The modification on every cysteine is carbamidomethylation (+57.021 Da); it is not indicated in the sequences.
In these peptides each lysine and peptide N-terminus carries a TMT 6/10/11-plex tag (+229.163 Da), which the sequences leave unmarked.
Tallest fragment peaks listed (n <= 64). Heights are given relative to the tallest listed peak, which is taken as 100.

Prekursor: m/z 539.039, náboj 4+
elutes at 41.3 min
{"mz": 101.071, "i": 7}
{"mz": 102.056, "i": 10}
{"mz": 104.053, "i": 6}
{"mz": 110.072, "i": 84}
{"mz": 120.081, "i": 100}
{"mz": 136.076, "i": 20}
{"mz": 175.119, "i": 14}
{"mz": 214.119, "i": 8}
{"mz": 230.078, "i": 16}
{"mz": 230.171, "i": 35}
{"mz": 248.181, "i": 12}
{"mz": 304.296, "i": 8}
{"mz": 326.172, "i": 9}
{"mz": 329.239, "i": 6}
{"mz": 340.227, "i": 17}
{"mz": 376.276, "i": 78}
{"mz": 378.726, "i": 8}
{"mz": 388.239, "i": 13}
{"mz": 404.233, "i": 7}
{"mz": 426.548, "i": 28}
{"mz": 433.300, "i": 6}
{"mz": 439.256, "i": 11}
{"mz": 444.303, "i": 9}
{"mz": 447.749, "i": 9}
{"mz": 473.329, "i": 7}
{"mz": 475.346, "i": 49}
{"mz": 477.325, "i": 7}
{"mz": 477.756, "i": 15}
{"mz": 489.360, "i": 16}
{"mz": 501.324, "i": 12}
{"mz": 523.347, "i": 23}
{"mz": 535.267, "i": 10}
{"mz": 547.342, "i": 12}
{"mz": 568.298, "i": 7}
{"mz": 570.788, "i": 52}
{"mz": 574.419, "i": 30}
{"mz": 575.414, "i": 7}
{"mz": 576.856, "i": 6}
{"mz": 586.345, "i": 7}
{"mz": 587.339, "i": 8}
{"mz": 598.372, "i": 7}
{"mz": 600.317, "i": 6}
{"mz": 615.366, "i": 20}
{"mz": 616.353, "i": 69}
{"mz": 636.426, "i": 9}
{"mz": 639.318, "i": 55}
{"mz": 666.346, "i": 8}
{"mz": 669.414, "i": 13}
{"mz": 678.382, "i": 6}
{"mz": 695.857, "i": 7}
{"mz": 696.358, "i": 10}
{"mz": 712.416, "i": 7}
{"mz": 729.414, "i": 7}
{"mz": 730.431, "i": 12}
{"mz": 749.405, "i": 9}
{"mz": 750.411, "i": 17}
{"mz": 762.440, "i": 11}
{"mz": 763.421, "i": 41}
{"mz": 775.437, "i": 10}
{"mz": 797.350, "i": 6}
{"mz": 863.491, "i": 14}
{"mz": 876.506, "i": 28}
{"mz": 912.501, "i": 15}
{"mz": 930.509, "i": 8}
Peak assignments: [(175.119, "y1"), (340.227, "y3++"), (477.756, "y5++"), (535.267, "y6++"), (570.788, "y7++"), (639.318, "y8++"), (426.548, "y8+++"), (695.857, "y9++"), (388.239, "b2"), (501.324, "b3"), (616.353, "b4"), (763.421, "b5"), (876.506, "b6"), (600.317, "b9++"), (473.329, "a3"), (110.072, "imm(H)"), (120.081, "imm(F)"), (230.171, "tag ion"), (696.358, "y9++ isotope")]
Top candidate: GTIN(+0.98)FLHADCDKFR
Estimated probability: 98%
PTMs: deamidation on N4
Chemical formula: C90[13C]8H151N23[15N]2O27S
Calculated monoisotopic mass: 2152.1141 Da
Explained intensity: 51%
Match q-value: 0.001
Organism: Rattus norvegicus
Observed mass: 2152.127 Da
Residues the ladder does not order: G1-T2, C10-D11, K12-F13

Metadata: The sample derives from Rattus norvegicus. Experimental condition: material: adenohypophysis; multiplexed conditions: negative control and GnRH (gonadorelin) treated. Protease for the digest: trypsin. The peptide ions were fragmented by HCD; the mass spectrometer was Q Exactive HF.